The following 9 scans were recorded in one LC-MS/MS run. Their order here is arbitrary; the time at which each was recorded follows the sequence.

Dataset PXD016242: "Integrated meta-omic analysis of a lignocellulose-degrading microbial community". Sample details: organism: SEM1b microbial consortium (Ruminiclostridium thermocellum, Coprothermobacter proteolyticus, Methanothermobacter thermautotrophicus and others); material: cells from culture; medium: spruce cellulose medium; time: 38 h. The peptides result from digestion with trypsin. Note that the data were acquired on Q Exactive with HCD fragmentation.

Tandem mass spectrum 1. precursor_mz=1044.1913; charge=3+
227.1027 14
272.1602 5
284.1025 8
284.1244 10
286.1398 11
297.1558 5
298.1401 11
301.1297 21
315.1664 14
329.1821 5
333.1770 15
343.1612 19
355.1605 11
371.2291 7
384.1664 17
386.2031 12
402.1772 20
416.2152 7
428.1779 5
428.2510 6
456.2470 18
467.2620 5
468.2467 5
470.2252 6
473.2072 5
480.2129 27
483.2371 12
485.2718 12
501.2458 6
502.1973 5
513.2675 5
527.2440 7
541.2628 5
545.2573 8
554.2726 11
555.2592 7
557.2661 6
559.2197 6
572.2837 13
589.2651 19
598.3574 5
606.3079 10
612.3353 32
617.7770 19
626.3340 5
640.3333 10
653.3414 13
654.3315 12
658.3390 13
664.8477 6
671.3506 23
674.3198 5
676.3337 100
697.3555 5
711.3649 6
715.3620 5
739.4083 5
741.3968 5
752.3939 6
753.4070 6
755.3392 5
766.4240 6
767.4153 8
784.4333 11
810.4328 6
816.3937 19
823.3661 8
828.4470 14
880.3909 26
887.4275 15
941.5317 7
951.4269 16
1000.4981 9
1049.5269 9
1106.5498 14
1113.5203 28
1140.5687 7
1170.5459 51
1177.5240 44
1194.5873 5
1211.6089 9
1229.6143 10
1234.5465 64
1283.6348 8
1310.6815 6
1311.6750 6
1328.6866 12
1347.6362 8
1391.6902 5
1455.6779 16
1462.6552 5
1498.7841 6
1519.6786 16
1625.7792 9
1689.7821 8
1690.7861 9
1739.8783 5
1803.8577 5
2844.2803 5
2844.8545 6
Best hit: WNTVAVITDGTAVLGLGDIGPEAGM(ox)PVM(ox)EGK
Estimated confidence: very high
Explained peaks: 227.1027 int(PE); 272.1602 int(TVA); 284.1025 b2-NH3+; 284.1244 int(GPE); 286.1398 int(LGD); 298.1401 int(PEA); 301.1297 b2+; 315.1664 y3-H2O+; 329.1821 int(GTAV); 333.1770 y3+; 343.1612 int(GLGD); 355.1605 int(GPEA); 371.2291 int(TVAV); 384.1664 b3-H2O+; 386.2031 int(NTVA); 402.1772 b3+; 416.2152 y4-CH4SO+; 473.2072 int(PVM(ox)E); 480.2129 y4+; 483.2371 b4-H2O+; 501.2458 b4+; 502.1973 int(PEAGM(ox)); 554.2726 b5-H2O+; 555.2592 b5-NH3+; 557.2661 y11-CH4SO++; 572.2837 b5+; 589.2651 y11++; 612.3353 y6-CH4SO+; 617.7770 y12++; 653.3414 b6-H2O+; 654.3315 b6-NH3+; 671.3506 b6+; 674.3198 y13++; 676.3337 y6+; 766.4240 b7-H2O+; 767.4153 b7-NH3+; 784.4333 b7+; 816.3937 y8-CH4SO+; 823.3661 y7+; 880.3909 y8+; 887.4275 y9-CH4SO+; 951.4269 y9+; 1113.5203 y11-CH4SO+; 1140.5687 b11-H2O+; 1170.5459 y12-CH4SO+; 1177.5240 y11+; 1211.6089 b12-H2O+; 1229.6143 b12+; 1234.5465 y12+; 1283.6348 y13-CH4SO+; 1310.6815 b13-H2O+; 1311.6750 b13-H2O+ isotope; 1328.6866 b13+; 1347.6362 y13+; 1455.6779 y15-CH4SO+; 1462.6552 y14+; 1498.7841 b15+; 1519.6786 y15+; 1625.7792 y17-CH4SO+; 1689.7821 y17+; 1690.7861 y17+ isotope
RT: 60.8 min

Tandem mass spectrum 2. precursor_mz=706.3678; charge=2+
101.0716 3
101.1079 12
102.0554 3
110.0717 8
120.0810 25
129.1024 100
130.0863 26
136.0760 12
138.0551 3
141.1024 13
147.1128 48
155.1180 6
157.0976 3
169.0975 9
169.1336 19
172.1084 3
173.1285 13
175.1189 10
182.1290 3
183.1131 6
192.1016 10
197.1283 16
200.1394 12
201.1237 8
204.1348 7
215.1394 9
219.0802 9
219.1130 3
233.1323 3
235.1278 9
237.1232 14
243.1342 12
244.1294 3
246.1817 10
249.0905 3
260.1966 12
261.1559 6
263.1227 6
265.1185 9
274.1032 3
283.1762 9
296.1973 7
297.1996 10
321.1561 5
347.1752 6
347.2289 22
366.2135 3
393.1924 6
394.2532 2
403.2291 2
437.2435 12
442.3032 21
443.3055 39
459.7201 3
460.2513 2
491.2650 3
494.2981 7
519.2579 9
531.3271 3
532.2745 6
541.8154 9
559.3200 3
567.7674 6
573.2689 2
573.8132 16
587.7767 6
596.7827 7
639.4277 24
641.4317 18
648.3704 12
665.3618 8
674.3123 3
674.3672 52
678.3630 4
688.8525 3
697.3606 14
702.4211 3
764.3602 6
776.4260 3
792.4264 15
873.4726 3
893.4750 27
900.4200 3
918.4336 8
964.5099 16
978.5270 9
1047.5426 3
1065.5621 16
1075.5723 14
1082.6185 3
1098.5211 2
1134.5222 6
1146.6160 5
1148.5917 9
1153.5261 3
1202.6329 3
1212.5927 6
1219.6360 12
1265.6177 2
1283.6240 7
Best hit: KSMTATSGPGFSLK
Estimated confidence: very high
Explained peaks: 101.1079 a1+; 120.0810 F immonium; 129.1024 y1-H2O+; 130.0863 y1-NH3+; 147.1128 y1+; 260.1966 y2+; 347.1752 b3+; 347.2289 y3+; 459.7201 b10++; 491.2650 a5+; 494.2981 y4+; 519.2579 b5+; 567.7674 b12-H2O++; 648.3704 y6+; 697.3606 p-H2O++; 764.3602 b8+; 792.4264 y8+; 893.4750 y9+; 900.4200 b10-H2O+; 918.4336 b10+; 964.5099 y10+; 1047.5426 y11-H2O+; 1065.5621 y11+; 1134.5222 b12-H2O+; 1265.6177 b13+; 1283.6240 y13+
RT: 16.1 min

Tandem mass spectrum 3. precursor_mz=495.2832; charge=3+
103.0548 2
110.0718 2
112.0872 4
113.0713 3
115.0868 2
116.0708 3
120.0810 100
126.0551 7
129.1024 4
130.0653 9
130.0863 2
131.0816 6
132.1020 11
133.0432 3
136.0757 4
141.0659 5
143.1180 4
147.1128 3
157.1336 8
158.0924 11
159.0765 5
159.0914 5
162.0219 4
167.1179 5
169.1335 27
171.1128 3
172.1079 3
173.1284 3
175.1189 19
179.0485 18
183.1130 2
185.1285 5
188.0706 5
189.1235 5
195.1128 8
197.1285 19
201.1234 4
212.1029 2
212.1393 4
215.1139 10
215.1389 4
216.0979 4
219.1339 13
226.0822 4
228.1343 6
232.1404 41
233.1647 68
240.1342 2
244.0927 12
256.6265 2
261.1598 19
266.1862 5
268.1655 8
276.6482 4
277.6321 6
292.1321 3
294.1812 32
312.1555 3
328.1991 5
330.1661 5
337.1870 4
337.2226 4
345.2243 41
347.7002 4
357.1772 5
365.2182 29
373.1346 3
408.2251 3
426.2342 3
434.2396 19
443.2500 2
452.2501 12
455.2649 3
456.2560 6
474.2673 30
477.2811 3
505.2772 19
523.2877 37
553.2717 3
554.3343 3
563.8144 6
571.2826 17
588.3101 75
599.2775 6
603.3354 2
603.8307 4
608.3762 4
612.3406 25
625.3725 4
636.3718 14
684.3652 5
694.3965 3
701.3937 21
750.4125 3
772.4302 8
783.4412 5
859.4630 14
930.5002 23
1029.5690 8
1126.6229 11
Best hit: LFPPVASALNELGR
Estimated confidence: very high
Explained peaks: 112.0872 R-NH3 immonium; 120.0810 F immonium; 131.0816 int(AS-CO); 141.0659 int(AS-H2O); 143.1180 int(VA-CO); 157.1336 int(AL-CO); 158.0924 y1-NH3+; 159.0765 int(AS); 167.1179 int(PP-CO); 169.1335 int(PV-CO); 171.1128 int(VA); 175.1189 y1+; 185.1285 int(AL); 195.1128 int(PP); 197.1285 int(PV); 215.1139 y2-NH3+; 216.0979 int(NE-CO); 226.0822 int(NE-H2O); 228.1343 int(LN); 232.1404 y2+; 233.1647 a2+; 244.0927 int(NE); 261.1598 b2+; 268.1655 int(PVA); 294.1812 int(PPV); 328.1991 y3-NH3+; 345.2243 y3+; 357.1772 int(LNE); 365.2182 int(PPVA); 426.2342 int(PVASA); 452.2501 int(PPVAS); 455.2649 b4+; 456.2560 y4-H2O+; 474.2673 y4+; 523.2877 int(PPVASA); 554.3343 b5+; 563.8144 y11++; 571.2826 y5-NH3+; 588.3101 y5+; 603.3354 y12-H2O++; 603.8307 y12-NH3++; 612.3406 y12++; 625.3725 b6+; 684.3652 y6-NH3+; 694.3965 b7-H2O+; 701.3937 y6+; 772.4302 y7+; 783.4412 b8+; 859.4630 y8+; 930.5002 y9+; 1029.5690 y10+; 1126.6229 y11+
RT: 48.0 min

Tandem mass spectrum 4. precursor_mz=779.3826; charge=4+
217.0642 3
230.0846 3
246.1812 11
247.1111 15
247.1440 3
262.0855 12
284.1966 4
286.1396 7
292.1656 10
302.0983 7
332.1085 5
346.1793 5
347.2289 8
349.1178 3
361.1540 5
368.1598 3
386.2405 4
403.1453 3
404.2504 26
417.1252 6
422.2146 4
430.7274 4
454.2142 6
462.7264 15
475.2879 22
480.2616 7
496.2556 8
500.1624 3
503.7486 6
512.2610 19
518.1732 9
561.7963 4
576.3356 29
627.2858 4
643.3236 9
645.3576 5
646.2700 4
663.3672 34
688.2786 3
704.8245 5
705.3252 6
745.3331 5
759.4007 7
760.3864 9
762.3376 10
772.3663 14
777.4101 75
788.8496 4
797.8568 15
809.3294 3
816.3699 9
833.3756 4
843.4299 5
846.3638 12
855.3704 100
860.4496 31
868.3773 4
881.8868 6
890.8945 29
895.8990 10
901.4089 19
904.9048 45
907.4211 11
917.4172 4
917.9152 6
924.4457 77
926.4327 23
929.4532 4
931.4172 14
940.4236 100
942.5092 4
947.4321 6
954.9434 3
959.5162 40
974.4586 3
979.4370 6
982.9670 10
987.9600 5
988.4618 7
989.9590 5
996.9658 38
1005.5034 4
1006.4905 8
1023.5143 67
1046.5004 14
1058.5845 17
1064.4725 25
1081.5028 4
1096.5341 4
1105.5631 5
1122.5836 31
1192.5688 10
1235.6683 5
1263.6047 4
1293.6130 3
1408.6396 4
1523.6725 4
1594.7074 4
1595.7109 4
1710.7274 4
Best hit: KYGFFEEYKTDDADVAIVVM(ox)NSTAGTVK
Estimated confidence: very high
Explained peaks: 246.1812 y2+; 247.1111 int(VM(ox)); 262.0855 int(M(ox)N); 284.1966 int(VAI); 286.1396 int(ADV); 292.1656 b2+; 302.0983 int(DDA); 332.1085 int(TDD); 346.1793 int(VVM(ox)); 347.2289 y3+; 349.1178 int(M(ox)NS); 361.1540 int(VM(ox)N); 368.1598 int(YGF); 386.2405 y4-H2O+; 403.1453 int(TDDA); 404.2504 y4+; 417.1252 int(DDAD); 430.7274 y9-CH4SO++; 454.2142 y9-NH3++; 462.7264 y9++; 475.2879 y5+; 480.2616 y10-CH4SO++; 496.2556 b4+; 503.7486 y10-NH3++; 512.2610 y10++; 561.7963 y11++; 576.3356 y6+; 627.2858 b16+++; 643.3236 b5+; 645.3576 y7-H2O+; 663.3672 y7+; 704.8245 b11++; 705.3252 b11++ isotope; 759.4007 y8-H2O+; 760.3864 y8-NH3+; 762.3376 b12++; 772.3663 b6+; 777.4101 y8+; 788.8496 b13-H2O++; 797.8568 b13++; 846.3638 b14-H2O++; 855.3704 b14++; 860.4496 y9-CH4SO+; 895.8990 b15-H2O++; 901.4089 b7+; 904.9048 b15++; 907.4211 y9-NH3+; 924.4457 y9+; 931.4172 b16-H2O++; 940.4236 b16++; 959.5162 y10-CH4SO+; 987.9600 b17-H2O++; 988.4618 b17-H2O++ isotope; 996.9658 b17++; 1005.5034 y10-H2O+; 1006.4905 y10-NH3+; 1023.5143 y10+; 1046.5004 b18++; 1058.5845 y11-CH4SO+; 1064.4725 b8+; 1105.5631 y11-NH3+; 1122.5836 y11+; 1192.5688 b9+; 1235.6683 y12+; 1293.6130 b10+; 1408.6396 b11+; 1523.6725 b12+; 1594.7074 b13+; 1595.7109 b13+ isotope
RT: 38.1 min

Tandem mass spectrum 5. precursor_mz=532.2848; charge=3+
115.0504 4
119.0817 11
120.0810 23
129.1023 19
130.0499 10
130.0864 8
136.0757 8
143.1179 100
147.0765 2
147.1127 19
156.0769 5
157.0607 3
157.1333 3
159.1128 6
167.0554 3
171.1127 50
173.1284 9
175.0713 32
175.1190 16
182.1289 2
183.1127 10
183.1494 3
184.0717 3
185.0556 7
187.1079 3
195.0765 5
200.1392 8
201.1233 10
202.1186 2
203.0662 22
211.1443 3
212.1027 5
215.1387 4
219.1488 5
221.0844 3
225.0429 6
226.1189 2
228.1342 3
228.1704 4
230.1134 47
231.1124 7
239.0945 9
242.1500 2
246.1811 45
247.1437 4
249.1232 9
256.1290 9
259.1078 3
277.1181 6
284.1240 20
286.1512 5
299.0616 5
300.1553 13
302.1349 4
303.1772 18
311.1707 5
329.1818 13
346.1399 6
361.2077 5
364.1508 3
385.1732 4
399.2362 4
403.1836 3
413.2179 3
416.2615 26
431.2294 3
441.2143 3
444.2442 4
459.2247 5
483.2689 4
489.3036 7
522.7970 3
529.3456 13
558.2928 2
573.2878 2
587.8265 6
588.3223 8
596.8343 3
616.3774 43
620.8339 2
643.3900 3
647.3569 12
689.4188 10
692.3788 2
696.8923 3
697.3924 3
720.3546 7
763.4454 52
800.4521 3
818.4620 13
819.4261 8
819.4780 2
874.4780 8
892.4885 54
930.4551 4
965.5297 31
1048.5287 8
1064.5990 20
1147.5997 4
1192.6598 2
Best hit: DSVTQVFESIKDVK
Estimated confidence: very high
Explained peaks: 120.0810 F immonium; 129.1023 y1-H2O+; 130.0864 y1-NH3+; 147.1127 y1+; 175.0713 a2+; 185.0556 b2-H2O+; 203.0662 b2+; 228.1704 y2-H2O+; 246.1811 y2+; 284.1240 b3-H2O+; 302.1349 b3+; 311.1707 int(VTQ-H2O); 329.1818 int(VTQ); 346.1399 int(FES-H2O); 361.2077 y3+; 364.1508 int(FES); 385.1732 b4-H2O+; 403.1836 b4+; 444.2442 int(SIKD); 483.2689 y8++; 489.3036 y4+; 587.8265 y10-H2O++; 588.3223 y10-NH3++; 596.8343 y10++; 647.3569 y11++; 689.4188 y6+; 696.8923 y12++; 697.3924 y12++ isotope; 800.4521 y7-H2O+; 818.4620 y7+; 965.5297 y8+; 1064.5990 y9+; 1192.6598 y10+
RT: 37.9 min

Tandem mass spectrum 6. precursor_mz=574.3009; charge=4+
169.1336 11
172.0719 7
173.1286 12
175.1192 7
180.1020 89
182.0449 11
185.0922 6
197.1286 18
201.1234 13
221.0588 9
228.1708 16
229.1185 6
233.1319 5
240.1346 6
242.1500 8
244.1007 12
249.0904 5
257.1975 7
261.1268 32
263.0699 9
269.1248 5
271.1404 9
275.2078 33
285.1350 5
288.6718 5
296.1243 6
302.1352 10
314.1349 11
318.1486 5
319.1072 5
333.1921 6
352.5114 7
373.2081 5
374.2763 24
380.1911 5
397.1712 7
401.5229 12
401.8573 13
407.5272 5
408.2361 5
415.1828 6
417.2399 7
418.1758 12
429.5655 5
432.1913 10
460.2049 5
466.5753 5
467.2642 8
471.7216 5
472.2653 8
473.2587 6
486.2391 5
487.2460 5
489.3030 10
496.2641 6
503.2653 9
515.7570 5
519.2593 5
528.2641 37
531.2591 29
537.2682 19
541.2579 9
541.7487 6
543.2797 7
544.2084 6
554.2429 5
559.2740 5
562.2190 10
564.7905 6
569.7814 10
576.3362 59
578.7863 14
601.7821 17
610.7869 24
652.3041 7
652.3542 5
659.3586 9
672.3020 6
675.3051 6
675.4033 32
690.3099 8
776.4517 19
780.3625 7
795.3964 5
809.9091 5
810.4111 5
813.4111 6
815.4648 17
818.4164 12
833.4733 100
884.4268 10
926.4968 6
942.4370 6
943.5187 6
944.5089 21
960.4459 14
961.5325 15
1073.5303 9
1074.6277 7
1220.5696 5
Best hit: LM(ox)GNVKPSETM(ox)LQGTVSDVKK
Estimated confidence: very high
Explained peaks: 172.0719 int(GN); 173.1286 int(TV-CO); 185.0922 int(PS); 197.1286 b2-CH4SO+; 201.1234 int(TV); 228.1708 int(VK); 233.1319 a2+; 242.1500 int(LQ); 249.0904 int(TM(ox)); 257.1975 y2-H2O+; 261.1268 b2+; 271.1404 int(GNV); 275.2078 y2+; 288.6718 y5++; 296.1243 int(PSE-H2O); 302.1352 int(VSD); 314.1349 int(PSE); 318.1486 b3+; 319.1072 int(M(ox)GN); 374.2763 y3+; 408.2361 y8-H2O++; 415.1828 int(PSET); 417.2399 y8++; 418.1758 int(M(ox)GNV); 432.1913 b4+; 467.2642 b5-CH4SO+; 472.2653 y9-H2O++; 489.3030 y4+; 503.2653 a5+; 528.2641 b10-H2O++; 531.2591 b5+; 537.2682 b10++; 562.2190 int(PSETM(ox)); 576.3362 y5+; 601.7821 b11-H2O++; 610.7869 b11++; 659.3586 b6+; 675.3051 int(PSETM(ox)L); 675.4033 y6+; 776.4517 y7+; 809.9091 y15-NH3++; 810.4111 y15-NH3++ isotope; 815.4648 y8-H2O+; 818.4164 y15++; 833.4733 y8+; 943.5187 y9-H2O+; 944.5089 y9-NH3+; 961.5325 y9+; 1073.5303 b10+; 1220.5696 b11+
RT: 16.2 min

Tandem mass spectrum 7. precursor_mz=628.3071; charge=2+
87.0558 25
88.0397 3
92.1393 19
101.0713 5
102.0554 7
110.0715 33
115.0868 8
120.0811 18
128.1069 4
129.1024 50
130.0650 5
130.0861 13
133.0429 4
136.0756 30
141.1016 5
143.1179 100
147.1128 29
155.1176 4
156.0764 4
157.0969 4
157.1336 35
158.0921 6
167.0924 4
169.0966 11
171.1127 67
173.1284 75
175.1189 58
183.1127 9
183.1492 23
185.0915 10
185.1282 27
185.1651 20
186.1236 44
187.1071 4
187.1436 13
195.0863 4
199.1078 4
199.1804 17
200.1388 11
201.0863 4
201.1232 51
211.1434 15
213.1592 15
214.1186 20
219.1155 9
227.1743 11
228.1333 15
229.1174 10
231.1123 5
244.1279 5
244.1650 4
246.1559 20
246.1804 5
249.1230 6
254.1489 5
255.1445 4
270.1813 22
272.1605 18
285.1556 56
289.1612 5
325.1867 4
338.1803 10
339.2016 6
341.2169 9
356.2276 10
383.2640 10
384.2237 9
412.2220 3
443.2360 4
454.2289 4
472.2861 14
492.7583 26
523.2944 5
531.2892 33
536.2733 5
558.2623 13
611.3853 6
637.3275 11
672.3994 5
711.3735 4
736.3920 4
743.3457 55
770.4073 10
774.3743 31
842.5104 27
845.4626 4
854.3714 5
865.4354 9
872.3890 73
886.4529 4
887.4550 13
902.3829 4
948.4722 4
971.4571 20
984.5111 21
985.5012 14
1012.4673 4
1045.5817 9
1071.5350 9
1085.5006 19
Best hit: GINVEGQGYYR
Estimated confidence: very high
Explained peaks: 87.0558 N immonium; 101.0713 Q immonium; 102.0554 E immonium; 136.0756 Y immonium; 143.1179 a2+; 158.0921 y1-NH3+; 171.1127 b2+; 175.1189 y1+; 285.1556 b3+; 338.1803 y2+; 356.2276 a4+; 384.2237 b4+; 558.2623 y4+; 743.3457 y6+; 854.3714 y7-H2O+; 872.3890 y7+; 971.4571 y8+; 1085.5006 y9+
RT: 18.8 min

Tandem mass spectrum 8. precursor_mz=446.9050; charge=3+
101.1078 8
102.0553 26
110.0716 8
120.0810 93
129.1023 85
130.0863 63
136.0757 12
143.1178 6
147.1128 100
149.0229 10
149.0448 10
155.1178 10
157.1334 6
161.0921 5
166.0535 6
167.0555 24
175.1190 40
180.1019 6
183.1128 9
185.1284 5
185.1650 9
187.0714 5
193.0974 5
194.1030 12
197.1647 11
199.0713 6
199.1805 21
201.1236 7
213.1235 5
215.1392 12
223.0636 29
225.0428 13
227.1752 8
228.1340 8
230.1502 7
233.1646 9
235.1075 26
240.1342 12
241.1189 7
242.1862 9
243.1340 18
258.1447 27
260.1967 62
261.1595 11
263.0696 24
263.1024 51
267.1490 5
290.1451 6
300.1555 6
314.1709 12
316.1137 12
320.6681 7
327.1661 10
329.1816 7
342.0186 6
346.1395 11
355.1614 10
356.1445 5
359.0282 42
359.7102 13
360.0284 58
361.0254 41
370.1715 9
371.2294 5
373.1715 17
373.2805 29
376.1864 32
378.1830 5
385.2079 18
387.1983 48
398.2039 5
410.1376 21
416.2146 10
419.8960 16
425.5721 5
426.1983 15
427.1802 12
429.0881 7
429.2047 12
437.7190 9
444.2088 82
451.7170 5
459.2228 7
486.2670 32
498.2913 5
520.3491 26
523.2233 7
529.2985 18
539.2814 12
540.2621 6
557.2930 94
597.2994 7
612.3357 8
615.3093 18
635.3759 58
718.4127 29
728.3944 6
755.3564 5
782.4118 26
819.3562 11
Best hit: KEDALM(ox)DFLLK
Estimated confidence: very high
Explained peaks: 101.1078 a1+; 102.0553 E immonium; 120.0810 F immonium; 129.1023 y1-H2O+; 130.0863 y1-NH3+; 147.1128 y1+; 157.1334 int(AL-CO); 185.1284 int(AL); 187.0714 int(DA); 199.1805 int(LL-CO); 227.1752 int(LL); 230.1502 a2+; 233.1646 int(FL-CO); 235.1075 int(DF-CO); 240.1342 b2-H2O+; 241.1189 b2-NH3+; 242.1862 y2-H2O+; 258.1447 b2+; 260.1967 y2+; 261.1595 int(FL); 263.0696 int(M(ox)D); 263.1024 int(DF); 300.1555 int(DAL); 316.1137 int(EDA); 355.1614 b3-H2O+; 356.1445 b3-NH3+; 373.1715 b3+; 373.2805 y3+; 376.1864 int(DFL); 410.1376 int(M(ox)DF); 416.2146 a4+; 425.5721 p-CH4SO+++; 426.1983 b4-H2O+; 427.1802 b4-NH3+; 444.2088 b4+; 520.3491 y4+; 523.2233 int(LM(ox)DF); 529.2985 a5+; 539.2814 b5-H2O+; 540.2621 b9++; 557.2930 b5+; 635.3759 y5+; 718.4127 y6-CH4SO+; 755.3564 b7-CH4SO+; 782.4118 y6+; 819.3562 b7+
RT: 32.7 min

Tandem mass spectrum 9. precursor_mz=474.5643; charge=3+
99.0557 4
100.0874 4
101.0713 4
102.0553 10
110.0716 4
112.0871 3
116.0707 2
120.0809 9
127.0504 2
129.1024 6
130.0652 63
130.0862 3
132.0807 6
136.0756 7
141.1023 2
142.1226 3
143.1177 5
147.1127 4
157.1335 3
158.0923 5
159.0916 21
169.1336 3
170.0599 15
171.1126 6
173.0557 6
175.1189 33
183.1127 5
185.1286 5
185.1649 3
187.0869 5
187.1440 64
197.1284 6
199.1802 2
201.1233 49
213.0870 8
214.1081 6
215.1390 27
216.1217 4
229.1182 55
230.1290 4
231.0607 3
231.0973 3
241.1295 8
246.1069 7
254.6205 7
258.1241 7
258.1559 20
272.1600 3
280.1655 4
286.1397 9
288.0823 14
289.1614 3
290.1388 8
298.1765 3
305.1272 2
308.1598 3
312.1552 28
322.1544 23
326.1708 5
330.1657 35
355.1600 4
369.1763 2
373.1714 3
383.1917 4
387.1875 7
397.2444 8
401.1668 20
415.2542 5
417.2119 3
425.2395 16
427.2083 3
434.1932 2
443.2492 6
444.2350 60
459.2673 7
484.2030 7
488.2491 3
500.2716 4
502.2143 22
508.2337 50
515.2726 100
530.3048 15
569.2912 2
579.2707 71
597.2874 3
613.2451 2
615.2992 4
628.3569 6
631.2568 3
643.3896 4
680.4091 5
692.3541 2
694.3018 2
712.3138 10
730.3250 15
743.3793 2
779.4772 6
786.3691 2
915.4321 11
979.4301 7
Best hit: VETIGDDIAWM(ox)R
Estimated confidence: very high
Explained peaks: 102.0553 E immonium; 112.0871 R-NH3 immonium; 158.0923 y1-NH3+; 159.0916 W immonium; 175.1189 y1+; 201.1233 a2+; 229.1182 b2+; 246.1069 y3-NH3++; 254.6205 y3++; 258.1559 y2-CH4SO+; 272.1600 int(TIG); 286.1397 int(IGD); 288.0823 int(GDD); 290.1388 y4++; 305.1272 y2-NH3+; 312.1552 b3-H2O+; 322.1544 y2+; 330.1657 b3+; 387.1875 int(TIGD); 401.1668 int(IGDD); 415.2542 a4+; 425.2395 b4-H2O+; 443.2492 b4+; 444.2350 y3-CH4SO+; 500.2716 b5+; 508.2337 y3+; 515.2726 y4-CH4SO+; 579.2707 y4+; 597.2874 y10++; 615.2992 b6+; 628.3569 y5-CH4SO+; 692.3541 y5+; 712.3138 b7-H2O+; 730.3250 b7+; 743.3793 y6-CH4SO+; 915.4321 y8-CH4SO+; 979.4301 y8+
RT: 31.5 min